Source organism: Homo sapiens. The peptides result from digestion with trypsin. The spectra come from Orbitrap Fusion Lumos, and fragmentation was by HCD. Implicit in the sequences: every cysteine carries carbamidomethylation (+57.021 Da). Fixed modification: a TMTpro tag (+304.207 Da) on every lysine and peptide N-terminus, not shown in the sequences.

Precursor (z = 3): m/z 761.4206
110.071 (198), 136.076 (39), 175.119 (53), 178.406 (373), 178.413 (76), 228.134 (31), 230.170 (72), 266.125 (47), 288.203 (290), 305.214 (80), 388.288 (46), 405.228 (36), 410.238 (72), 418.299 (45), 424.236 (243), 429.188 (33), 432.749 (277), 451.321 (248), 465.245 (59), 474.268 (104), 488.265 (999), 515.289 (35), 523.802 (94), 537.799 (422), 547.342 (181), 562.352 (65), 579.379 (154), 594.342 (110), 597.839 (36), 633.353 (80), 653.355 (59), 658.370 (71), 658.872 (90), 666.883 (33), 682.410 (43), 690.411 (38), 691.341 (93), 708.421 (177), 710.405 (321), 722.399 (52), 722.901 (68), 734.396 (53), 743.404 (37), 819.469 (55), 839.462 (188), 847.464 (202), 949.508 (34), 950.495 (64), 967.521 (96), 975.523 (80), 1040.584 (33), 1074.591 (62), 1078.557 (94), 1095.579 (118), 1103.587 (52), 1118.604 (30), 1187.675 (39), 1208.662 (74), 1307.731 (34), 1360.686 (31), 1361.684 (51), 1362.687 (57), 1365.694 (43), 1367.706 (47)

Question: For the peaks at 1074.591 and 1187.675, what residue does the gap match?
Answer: Subtraction gives 113.084, which matches the residue mass of leucine or isoleucine (L/I) (113.084).

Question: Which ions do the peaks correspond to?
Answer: y1 +K 451.321, y2 +Q 579.379, y3 +E 708.421, y4 +M 839.462, y5 +Q 967.521, y6 +Q 1095.579, y7 +I 1208.662, y8 +V 1307.731, b1 +L 418.299, b2 +E 547.342, b3 +Y 710.405, b4 +H 847.464, b4²⁺ 424.236, b5 +Q 975.523, b5²⁺ 488.265, b6 +V 1074.591, b6²⁺ 537.799, b7 +I 1187.675, b7²⁺ 594.342, b8²⁺ +Q 658.370, b9²⁺ +Q 722.399, y2-NH3 562.352, y3-H2O 690.411, y5-H2O 949.508, y5-NH3 950.495, y6-NH3 1078.557, a3 682.410, a4 819.469, QV internal 228.134, HQ internal 266.125, YHQ internal 429.188, immonium H 110.071, immonium Y 136.076, whole tag 305.214, b8²⁺ isotope 658.872, b9²⁺ isotope 722.901

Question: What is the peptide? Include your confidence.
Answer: LEYHQVIQQMEQK, probability 0.99

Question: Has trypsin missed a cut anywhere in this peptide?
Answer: None were missed.

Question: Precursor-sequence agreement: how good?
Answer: Using the theoretical m/z of 761.4201, one obtains an error of +0.6 ppm.

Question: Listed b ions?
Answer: b1, b2, b3, b4, b5, b6, b7, b8 and b9.